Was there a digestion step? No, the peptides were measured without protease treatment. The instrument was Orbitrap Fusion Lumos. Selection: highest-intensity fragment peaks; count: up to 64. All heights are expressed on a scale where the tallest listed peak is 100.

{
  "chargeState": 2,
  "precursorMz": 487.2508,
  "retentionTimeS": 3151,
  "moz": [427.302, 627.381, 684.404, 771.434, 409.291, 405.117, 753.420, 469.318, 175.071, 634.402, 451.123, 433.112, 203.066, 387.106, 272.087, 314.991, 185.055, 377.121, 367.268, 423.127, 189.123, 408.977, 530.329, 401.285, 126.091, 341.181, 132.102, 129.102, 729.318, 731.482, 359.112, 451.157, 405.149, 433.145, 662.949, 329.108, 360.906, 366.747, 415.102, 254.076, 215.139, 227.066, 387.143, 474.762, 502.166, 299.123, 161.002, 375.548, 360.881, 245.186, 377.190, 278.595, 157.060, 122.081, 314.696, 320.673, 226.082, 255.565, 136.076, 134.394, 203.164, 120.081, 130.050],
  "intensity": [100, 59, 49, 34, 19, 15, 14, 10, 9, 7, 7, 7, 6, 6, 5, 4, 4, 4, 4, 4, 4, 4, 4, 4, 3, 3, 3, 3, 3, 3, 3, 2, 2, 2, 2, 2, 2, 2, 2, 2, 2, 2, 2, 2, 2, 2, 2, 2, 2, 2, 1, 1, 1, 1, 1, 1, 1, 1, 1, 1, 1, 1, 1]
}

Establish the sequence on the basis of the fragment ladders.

Taking the precursor at m/z 487.2508 with its charge of 2+, we get a neutral mass of 972.487 Da.

y series | from C-terminus | start H2O + H+ (19.018):
y1 132.102: +113.084 = L/I
y2 245.186: +113.084 = L/I
y3 401.285: +156.099 = R
y4 530.329: +129.044 = E
y5 627.381: +97.052 = P
y6 684.404: +57.023 = G
y7 771.434: +87.030 = S
The last y ion falls 202.06 short of MH+, which corresponds to a gap that may be A + M, or D + S (this step gives no order)

b ladder from the N-terminus, baseline proton = 1.007:
b2 203.066: +202.059 = a gap that may be A + M, or D + S (this step gives no order)
b? 729.318: +526.252 = an unread stretch
Spacing between the final b ion and MH+ minus water: 226.17 = perhaps L/I + L/I

So far the sequence reads {202.059}SGPERLL, with masses in place of the unread parts. Any L could be I.

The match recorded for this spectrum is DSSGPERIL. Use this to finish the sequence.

The gap of 202.059 is DS, calculated 202.059.
Its calculated mass is 972.488 Da, and the precursor gives 972.487.

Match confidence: 99%
What each peak is: 132.102 y1; 175.071 a2; 185.055 b2-H2O; 203.066 b2; 245.186 y2; 272.087 b3-H2O; 329.108 b4-H2O; 401.285 y3; 530.329 y4; 627.381 y5; 684.404 y6; 729.318 b7; 753.420 y7-H2O; 771.434 y7